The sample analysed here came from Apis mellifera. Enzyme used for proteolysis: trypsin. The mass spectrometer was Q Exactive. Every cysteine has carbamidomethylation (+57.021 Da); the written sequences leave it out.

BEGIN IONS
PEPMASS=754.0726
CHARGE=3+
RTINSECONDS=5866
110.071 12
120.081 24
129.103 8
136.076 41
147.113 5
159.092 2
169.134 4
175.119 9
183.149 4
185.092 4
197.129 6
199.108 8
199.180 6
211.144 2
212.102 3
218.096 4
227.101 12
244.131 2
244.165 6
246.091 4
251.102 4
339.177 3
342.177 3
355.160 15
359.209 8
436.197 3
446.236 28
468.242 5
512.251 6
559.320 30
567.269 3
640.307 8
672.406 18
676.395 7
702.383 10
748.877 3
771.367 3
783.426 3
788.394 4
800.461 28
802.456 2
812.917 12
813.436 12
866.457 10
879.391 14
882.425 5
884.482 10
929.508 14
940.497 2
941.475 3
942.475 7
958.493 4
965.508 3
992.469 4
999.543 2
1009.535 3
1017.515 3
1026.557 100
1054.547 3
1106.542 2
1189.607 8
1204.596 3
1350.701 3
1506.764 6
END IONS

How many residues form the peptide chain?
Length: 20 residues.

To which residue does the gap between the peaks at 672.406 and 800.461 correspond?
For a gap of 128.055, the match is glutamine (Q), with residue mass 128.059.

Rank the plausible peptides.
LLDQNFGLGLYPEQLLSPSR
Chance of being right: 99%

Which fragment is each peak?
- y_1, 175.119
- y_3, 359.209
- y_4, 446.236
- y_5, 559.320
- y_6, 672.406
- y_7, 800.461
- y_8, 929.508
- y_9, 1026.557
- y_10, 1189.607
- y_18^2+, 1017.515
- b_7, 788.394
- b_9, 958.493
- y_3-NH3, 342.177
- y_7-NH3, 783.426
- y_9-NH3, 1009.535
- b_5-NH3, 567.269
- b_7-NH3, 771.367
- b_9-H2O, 940.497
- b_9-NH3, 941.475
- b_10-NH3, 1054.547
- a_2, 199.180
- internal-SP, 185.092
- internal-PE-CO, 199.108
- internal-PE, 227.101
- internal-PEQ, 355.160
- internal-PEQL, 468.242
- imm F, 120.081
- imm Y, 136.076

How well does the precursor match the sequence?
The calculated m/z comes out at 754.0706, for an error of +2.7 ppm.

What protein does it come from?
Protein lethal(2)essential for life (724274, A0A7M7FYH1), residues 21 to 40.

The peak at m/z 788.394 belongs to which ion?
Ion b_7 is the peak at m/z 788.394: the first 7 residues (LLDQNFG), charge 1+.

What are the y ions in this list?
y1, y3, y4, y5, y6, y7, y8, y9, y10 and y18.